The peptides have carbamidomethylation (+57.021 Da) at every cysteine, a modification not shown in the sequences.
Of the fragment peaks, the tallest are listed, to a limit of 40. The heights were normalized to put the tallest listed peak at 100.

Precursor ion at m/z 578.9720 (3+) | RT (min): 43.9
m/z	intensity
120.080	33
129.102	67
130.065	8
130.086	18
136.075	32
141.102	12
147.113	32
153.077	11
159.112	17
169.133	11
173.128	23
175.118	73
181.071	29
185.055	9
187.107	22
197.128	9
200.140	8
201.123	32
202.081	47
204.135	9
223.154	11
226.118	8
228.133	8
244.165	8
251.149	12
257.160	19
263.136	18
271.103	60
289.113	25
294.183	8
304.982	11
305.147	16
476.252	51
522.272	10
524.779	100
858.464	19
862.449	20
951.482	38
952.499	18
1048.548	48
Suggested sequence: SNSVSLVPPGSSHTLPR
Match probability: 90%
Formula: C74H123N23O25
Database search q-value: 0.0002
Organism: Mus musculus
Precursor neutral mass: 1733.894 Da
Peak labels: 175.118 y1+, 476.252 y9++, 1048.548 y10+, 524.779 y10++, 202.081 b2+, 289.113 b3+, 185.055 b2-NH3+, 271.103 b3-H2O+, 159.112 internal SV-CO, 169.133 internal VP-CO, 173.128 internal SL-CO, 187.107 internal SV, 197.128 internal VP, 201.123 internal SL

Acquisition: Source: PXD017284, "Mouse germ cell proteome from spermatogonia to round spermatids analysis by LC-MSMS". Taxonomy: Mus musculus. Experimental condition: material: male germ cells; fraction: fraction 4. Enzymatic digestion was performed using trypsin. MS/MS on Q Exactive HF, fragmentation by HCD.